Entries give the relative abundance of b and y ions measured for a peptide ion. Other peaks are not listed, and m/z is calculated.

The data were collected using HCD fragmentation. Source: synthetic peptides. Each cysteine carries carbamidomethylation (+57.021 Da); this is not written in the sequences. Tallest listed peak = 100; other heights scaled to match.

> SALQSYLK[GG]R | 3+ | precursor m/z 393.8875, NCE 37
159.076   50.0% (b2)
175.119   100.0% (y1)
265.674   1.0% (y3^2)
272.160   9.0% (b3)
390.722   1.0% (y5^2)
417.257   69.0% (y2)
487.251   2.0% (b5)
530.341   71.0% (y3)
693.404   29.0% (y4)
780.436   58.0% (y5)
908.495   10.0% (y6)

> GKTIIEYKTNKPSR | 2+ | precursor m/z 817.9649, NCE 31
175.119   15.0% (y1)
186.124   29.0% (b2)
287.171   21.0% (b3)
359.204   35.0% (y3)
400.255   36.0% (b4)
487.299   14.0% (y4)
513.340   21.0% (b5)
601.342   14.0% (y5)
618.341   21.0% (y10^2)
642.382   14.0% (b6)
674.883   22.0% (y11^2)
702.389   53.0% (y6)
725.407   58.0% (y12^2)
789.454   8.0% (y13^2)
805.445   11.0% (b7)
830.484   47.0% (y7)
993.548   69.0% (y8)
1122.590   100.0% (y9)
1235.674   97.0% (y10)
1276.726   11.0% (b11)
1348.758   21.0% (y11)
1449.806   9.0% (y12)

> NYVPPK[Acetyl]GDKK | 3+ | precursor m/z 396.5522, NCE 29
147.113   10.0% (y1)
275.208   22.0% (y2)
278.114   7.0% (b2)
357.711   11.0% (y6^2)
377.182   4.0% (b3)
406.237   100.0% (y7^2)
447.256   5.0% (y4)
455.771   4.0% (y8^2)
617.362   3.0% (y5)
714.414   25.0% (y6)
811.467   11.0% (y7)

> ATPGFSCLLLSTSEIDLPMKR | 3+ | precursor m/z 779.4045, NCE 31
173.092   36.4% (b2)
175.119   27.3% (y1)
266.157   12.1% (y4^2)
270.145   6.1% (b3)
303.214   3.0% (y2)
322.699   30.3% (y5^2)
380.213   6.1% (y6^2)
434.254   3.0% (y3)
436.755   18.2% (y7^2)
474.235   12.1% (b5)
501.276   9.1% (y8^2)
531.307   100.0% (y4)
544.792   15.1% (y9^2)
595.316   15.1% (y10^2)
638.832   30.3% (y11^2)
644.391   63.6% (y5)
695.374   21.2% (y12^2)
751.916   21.2% (y13^2)
759.418   81.8% (y6)
808.458   12.1% (y14^2)
872.502   36.4% (y7)
888.473   63.6% (y15^2)
931.989   33.3% (y16^2)
1001.545   24.2% (y8)
1005.524   21.2% (y17^2)
1034.034   33.3% (y18^2)
1060.550   3.0% (b10)
1082.561   72.7% (y19^2)
1088.577   33.3% (y9)
1189.625   24.2% (y10)
1276.657   48.5% (y11)
1389.741   27.3% (y12)
1502.825   6.1% (y13)